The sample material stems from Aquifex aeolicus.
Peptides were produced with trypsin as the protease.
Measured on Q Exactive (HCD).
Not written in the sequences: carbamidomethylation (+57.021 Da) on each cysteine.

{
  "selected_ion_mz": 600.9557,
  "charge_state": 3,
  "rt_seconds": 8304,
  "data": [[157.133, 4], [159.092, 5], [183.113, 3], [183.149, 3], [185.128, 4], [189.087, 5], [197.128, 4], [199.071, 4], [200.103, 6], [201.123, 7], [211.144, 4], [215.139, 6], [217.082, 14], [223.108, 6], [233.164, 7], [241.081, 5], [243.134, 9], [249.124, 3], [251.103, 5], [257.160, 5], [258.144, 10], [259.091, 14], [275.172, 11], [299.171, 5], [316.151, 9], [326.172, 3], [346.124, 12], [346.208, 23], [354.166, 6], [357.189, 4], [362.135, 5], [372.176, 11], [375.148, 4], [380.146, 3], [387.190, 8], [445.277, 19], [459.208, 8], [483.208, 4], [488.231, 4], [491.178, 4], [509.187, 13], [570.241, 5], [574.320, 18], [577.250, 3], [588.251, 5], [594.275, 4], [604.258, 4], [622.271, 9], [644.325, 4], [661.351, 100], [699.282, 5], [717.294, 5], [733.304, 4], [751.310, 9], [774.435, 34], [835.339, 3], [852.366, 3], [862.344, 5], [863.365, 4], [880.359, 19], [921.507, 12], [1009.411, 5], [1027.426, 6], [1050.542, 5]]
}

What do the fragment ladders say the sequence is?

At charge 3+, a precursor m/z of 600.9557 gives a neutral mass of 1799.845 Da.

Series: y; read from: C-terminus; start: water plus a proton (19.018):
y2 275.172: +256.154 = a mass that would fit K + Q
y3 346.208: +71.036 = A
y4 445.277: +99.069 = V
y5 574.320: +129.043 = E
y6 661.351: +87.031 = S
y7 774.435: +113.084 = L/I
y8 921.507: +147.072 = F
y9 1050.542: +129.035 = E
Beyond the last y ion, up to the whole peptide (MH+): 750.31 = a gap, not read here

Series: b; read from: N-terminus; start: a proton (1.007):
b2 251.103: +250.096 = a mass that would fit S + Y
b3 380.146: +129.043 = E
b4 509.187: +129.041 = E
b5 622.271: +113.084 = L/I
b6 751.310: +129.039 = E
b7 880.359: +129.049 = E
b8 1027.426: +147.067 = F

Reading, N- to C-terminus: <250.096>EELEEFLSEVA<256.154> (unresolved stretches are given as masses). L = Leu or Ile.

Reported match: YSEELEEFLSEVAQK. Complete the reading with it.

250.096 Da is YS, whose residues add up to 250.095.
256.154 Da is QK, whose residues add up to 256.154.
The whole peptide comes to 1799.847 Da, against 1799.845 measured.

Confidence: very high, 99%
Labelled peaks: 183.113: LS-H2O internal; 189.087: SE-CO internal; 199.071: SE-H2O internal; 200.103: AQ internal; 201.123: LS internal; 215.139: EL-CO internal; 217.082: SE internal; 223.108: a(2); 241.081: EE-H2O internal; 243.134: EL internal; 251.103: b(2); 257.160: y(2)-H2O; 258.144: y(2)-NH3; 259.091: EE internal; 275.172: y(2); 299.171: VAQ internal; 316.151: SEV internal; 346.124: SEE internal; 346.208: y(3); 354.166: EEL-H2O internal; 362.135: b(3)-H2O; 372.176: EEL internal; 380.146: b(3); 387.190: SEVA internal; 445.277: y(4); 459.208: SEEL internal; 491.178: b(4)-H2O; 509.187: b(4); 574.320: y(5); 594.275: a(5); 604.258: b(5)-H2O; 622.271: b(5); 644.325: y(6)-NH3; 661.351: y(6); 733.304: b(6)-H2O; 751.310: b(6); 774.435: y(7); 852.366: a(7); 862.344: b(7)-H2O; 880.359: b(7); 921.507: y(8); 1009.411: b(8)-H2O; 1027.426: b(8); 1050.542: y(9)